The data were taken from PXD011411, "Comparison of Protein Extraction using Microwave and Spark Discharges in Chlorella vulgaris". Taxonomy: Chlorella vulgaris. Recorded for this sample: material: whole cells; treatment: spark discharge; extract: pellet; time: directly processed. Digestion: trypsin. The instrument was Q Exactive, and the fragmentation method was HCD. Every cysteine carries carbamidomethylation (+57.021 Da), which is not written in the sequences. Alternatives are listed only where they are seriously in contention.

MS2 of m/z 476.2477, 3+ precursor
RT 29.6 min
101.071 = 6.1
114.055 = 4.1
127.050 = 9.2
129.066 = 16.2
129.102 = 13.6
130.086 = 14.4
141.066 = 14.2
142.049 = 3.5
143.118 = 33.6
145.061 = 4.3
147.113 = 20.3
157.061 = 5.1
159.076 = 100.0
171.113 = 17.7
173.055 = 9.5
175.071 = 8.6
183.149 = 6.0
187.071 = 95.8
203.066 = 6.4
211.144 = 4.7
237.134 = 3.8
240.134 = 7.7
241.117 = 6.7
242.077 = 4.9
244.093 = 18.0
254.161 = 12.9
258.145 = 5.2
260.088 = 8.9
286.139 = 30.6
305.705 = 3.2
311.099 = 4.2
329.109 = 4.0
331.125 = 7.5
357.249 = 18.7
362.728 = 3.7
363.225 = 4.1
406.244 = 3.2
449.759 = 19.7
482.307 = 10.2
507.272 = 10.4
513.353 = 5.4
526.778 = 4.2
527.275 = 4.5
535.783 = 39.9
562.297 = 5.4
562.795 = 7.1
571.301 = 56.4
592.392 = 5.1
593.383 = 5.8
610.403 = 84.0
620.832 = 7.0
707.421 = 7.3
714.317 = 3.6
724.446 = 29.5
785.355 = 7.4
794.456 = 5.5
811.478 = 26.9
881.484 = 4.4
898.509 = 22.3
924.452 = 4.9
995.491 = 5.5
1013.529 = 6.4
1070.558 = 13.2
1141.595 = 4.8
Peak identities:
m/z 147.113: y1 +K
m/z 357.249: y3 +PL
m/z 513.353: y4 +R
m/z 610.403: y5 +P
m/z 305.705: y5²⁺
m/z 724.446: y6 +N
m/z 362.728: y6²⁺
m/z 811.478: y7 +S
m/z 406.244: y7²⁺
m/z 898.509: y8 +S
m/z 449.759: y8²⁺
m/z 1013.529: y9 +D
m/z 507.272: y9²⁺
m/z 1070.558: y10 +G
m/z 535.783: y10²⁺
m/z 1141.595: y11 +A
m/z 571.301: y11²⁺
m/z 620.832: y12²⁺ +V
m/z 187.071: b2 +DA
m/z 286.139: b3 +V
m/z 129.102: y1-H2O
m/z 130.086: y1-NH3
m/z 707.421: y6-NH3
m/z 794.456: y7-NH3
m/z 881.484: y8-NH3
m/z 526.778: y10-H2O²⁺
m/z 527.275: y10-NH3²⁺
m/z 562.297: y11-H2O²⁺
m/z 159.076: a2
m/z 258.145: a3
m/z 101.071: AG-CO internal
m/z 129.066: AG internal
m/z 143.118: AV-CO internal
m/z 145.061: GD-CO internal
m/z 157.061: SS-H2O internal
m/z 171.113: AV internal
m/z 173.055: GD internal
m/z 175.071: SS internal
m/z 183.149: PL-CO internal
m/z 203.066: DS internal
m/z 211.144: PL internal
m/z 242.077: GDS-H2O internal
m/z 244.093: AGD internal
m/z 254.161: PR internal
m/z 260.088: GDS internal
m/z 331.125: AGDS internal
m/z 562.795: y11-H2O²⁺ iso1
Sequences that fit:
* DAVAGDSSNPRPLK (prob. 99%)
Formula: C59H99N19O22
Mass error: +0.0 ppm
Share of listed intensity explained: 89%
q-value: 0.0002
Protein match: Uncharacterized protein (D9Q98_002316, A0A9D4TW54)
Position in protein: 46-59
Taxon: Chlorella vulgaris